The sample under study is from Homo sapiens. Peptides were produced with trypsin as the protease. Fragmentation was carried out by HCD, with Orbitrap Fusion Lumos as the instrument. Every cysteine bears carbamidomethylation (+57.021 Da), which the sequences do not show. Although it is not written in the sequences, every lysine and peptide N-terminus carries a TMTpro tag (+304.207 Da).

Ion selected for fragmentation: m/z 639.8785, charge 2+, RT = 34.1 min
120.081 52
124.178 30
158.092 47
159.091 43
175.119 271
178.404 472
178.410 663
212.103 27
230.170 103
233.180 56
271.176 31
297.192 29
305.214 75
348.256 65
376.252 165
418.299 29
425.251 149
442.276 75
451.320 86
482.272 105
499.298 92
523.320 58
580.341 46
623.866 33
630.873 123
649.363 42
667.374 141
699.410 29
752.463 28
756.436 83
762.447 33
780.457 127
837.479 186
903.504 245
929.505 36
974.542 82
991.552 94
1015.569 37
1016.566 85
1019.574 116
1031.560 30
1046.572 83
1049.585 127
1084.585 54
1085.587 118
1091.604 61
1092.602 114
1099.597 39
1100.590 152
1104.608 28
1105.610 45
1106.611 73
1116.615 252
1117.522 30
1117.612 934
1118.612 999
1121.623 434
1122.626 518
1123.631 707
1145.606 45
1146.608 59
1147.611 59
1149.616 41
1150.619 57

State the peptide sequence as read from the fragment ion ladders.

Precursor (2+) at m/z 639.8785: neutral mass 1277.742 Da.

For the y series, read from the C-terminus and start from water plus a proton (19.018):
y1 175.119: +156.101 = R
y 442.276: +267.157 = residues left unassigned
y 499.298: +57.022 = G
y 699.410: +200.112 = a gap consistent with L/I + S, or T + V
y 756.436: +57.026 = G
y 903.504: +147.068 = F
The gap from the last y ion to the whole peptide (MH+) is 375.25, which corresponds to A with the terminal +304.21

Start at 1.007 (a proton) and follow the b series from the N-terminus:
b1 376.252: +375.245 = A with the terminal +304.21
b2 523.320: +147.068 = F
b3 580.341: +57.021 = G
b4 667.374: +87.033 = S
b5 780.457: +113.083 = L/I
b6 837.479: +57.022 = G
b8 991.552: +154.073 = a gap consistent with G + P
Step from the last b ion to MH+ less water: 269.19 = a gap consistent with L/I + R

b 991.552 plus y 175.119 differs from the neutral mass plus two protons by 113.09 = L/I

The steps fix AFGSLG<gap 154.073>LR, where a mass stands for residues that they leave open. Read L as L or I.

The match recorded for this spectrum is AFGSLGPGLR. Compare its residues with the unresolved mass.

154.073: PG, 154.074 by calculation
The peptide's calculated mass is 1277.742 Da.

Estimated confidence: 0.99
Explained peaks: 120.08 -> imm F, 158.09 -> y(1)-NH3+, 175.12 -> y(1)+, 212.10 -> int GPG, 271.18 -> y(2)-NH3+, 305.21 -> tag ion, 348.26 -> a(1)+, 376.25 -> b(1)+, 425.25 -> y(4)-NH3+, 442.28 -> y(4)+, 482.27 -> y(5)-NH3+, 499.30 -> y(5)+, 523.32 -> b(2)+, 580.34 -> b(3)+, 630.87 -> p-H2O++, 649.36 -> b(4)-H2O+, 667.37 -> b(4)+, 699.41 -> y(7)+, 752.46 -> a(5)+, 756.44 -> y(8)+, 762.45 -> b(5)-H2O+, 780.46 -> b(5)+, 837.48 -> b(6)+, 903.50 -> y(9)+, 991.55 -> b(8)+